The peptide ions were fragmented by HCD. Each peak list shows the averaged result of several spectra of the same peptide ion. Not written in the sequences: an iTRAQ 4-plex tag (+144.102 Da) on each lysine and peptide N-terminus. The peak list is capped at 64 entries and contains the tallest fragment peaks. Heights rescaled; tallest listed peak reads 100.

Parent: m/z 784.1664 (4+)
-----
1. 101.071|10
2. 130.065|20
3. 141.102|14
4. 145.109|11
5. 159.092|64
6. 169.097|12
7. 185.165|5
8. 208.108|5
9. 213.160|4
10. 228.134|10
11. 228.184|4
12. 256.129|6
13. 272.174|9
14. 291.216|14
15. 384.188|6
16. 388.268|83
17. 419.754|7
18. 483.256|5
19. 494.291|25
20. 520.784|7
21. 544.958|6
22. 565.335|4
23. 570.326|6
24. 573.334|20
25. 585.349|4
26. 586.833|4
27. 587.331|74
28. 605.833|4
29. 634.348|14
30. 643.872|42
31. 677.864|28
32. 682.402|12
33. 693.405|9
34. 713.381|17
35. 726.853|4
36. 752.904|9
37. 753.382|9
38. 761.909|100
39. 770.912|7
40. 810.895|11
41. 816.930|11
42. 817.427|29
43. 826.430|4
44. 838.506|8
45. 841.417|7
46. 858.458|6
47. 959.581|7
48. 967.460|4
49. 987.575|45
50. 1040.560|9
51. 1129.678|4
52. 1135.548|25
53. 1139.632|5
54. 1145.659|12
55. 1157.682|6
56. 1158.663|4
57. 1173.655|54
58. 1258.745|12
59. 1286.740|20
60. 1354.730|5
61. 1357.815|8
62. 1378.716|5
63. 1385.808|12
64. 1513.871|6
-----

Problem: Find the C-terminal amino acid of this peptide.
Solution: Lysine (K).

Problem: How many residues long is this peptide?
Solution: It contains 26 residues.

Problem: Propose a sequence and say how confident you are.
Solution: LIRPEYAWIVQPASGAVSDRPGAS[+79.9663]PK
P(correct): 99%

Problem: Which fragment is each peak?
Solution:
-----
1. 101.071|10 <imm. Q>
2. 130.065|20 <unknown>
3. 141.102|14 <internal PA-CO>
4. 145.109|11 <whole tag>
5. 159.092|64 <imm. W>
6. 169.097|12 <internal PA>
7. 185.165|5 <internal IV-CO>
8. 208.108|5 <unknown>
9. 213.160|4 <internal IV>
10. 228.134|10 <internal VQ>
11. 228.184|4 <unknown>
12. 256.129|6 <internal PAS>
13. 272.174|9 <unknown>
14. 291.216|14 <y1>
15. 384.188|6 <internal QPAS>
16. 388.268|83 <y2>
17. 419.754|7 <y7-H3PO4²⁺>
18. 483.256|5 <internal PASGAV>
19. 494.291|25 <b7²⁺>
20. 520.784|7 <y9-H3PO4²⁺>
21. 544.958|6 <unknown>
22. 565.335|4 <unknown>
23. 570.326|6 <unknown>
24. 573.334|20 <unknown>
25. 585.349|4 <y5-H3PO4>
26. 586.833|4 <unknown>
27. 587.331|74 <b8²⁺>
28. 605.833|4 <y11-H3PO4²⁺>
29. 634.348|14 <y12-H3PO4²⁺>
30. 643.872|42 <b9²⁺>
31. 677.864|28 <y13-H3PO4²⁺>
32. 682.402|12 <y6-H3PO4>
33. 693.405|9 <b10²⁺>
34. 713.381|17 <y14-H3PO4²⁺>
35. 726.853|4 <y13²⁺>
36. 752.904|9 <unknown>
37. 753.382|9 <unknown>
38. 761.909|100 <y15-H3PO4²⁺>
39. 770.912|7 <unknown>
40. 810.895|11 <y15²⁺>
41. 816.930|11 <unknown>
42. 817.427|29 <unknown>
43. 826.430|4 <unknown>
44. 838.506|8 <y7-H3PO4>
45. 841.417|7 <unknown>
46. 858.458|6 <unknown>
47. 959.581|7 <a7>
48. 967.460|4 <unknown>
49. 987.575|45 <b7>
50. 1040.560|9 <y9-H3PO4>
51. 1129.678|4 <unknown>
52. 1135.548|25 <unknown>
53. 1139.632|5 <y10-H3PO4>
54. 1145.659|12 <a8>
55. 1157.682|6 <unknown>
56. 1158.663|4 <unknown>
57. 1173.655|54 <b8>
58. 1258.745|12 <a9>
59. 1286.740|20 <b9>
60. 1354.730|5 <y13-H3PO4>
61. 1357.815|8 <a10>
62. 1378.716|5 <unknown>
63. 1385.808|12 <b10>
64. 1513.871|6 <b11>
-----

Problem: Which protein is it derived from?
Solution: Nuclear pore complex protein Nup160 (Nup160, Q9Z0W3), residues 1100 to 1125.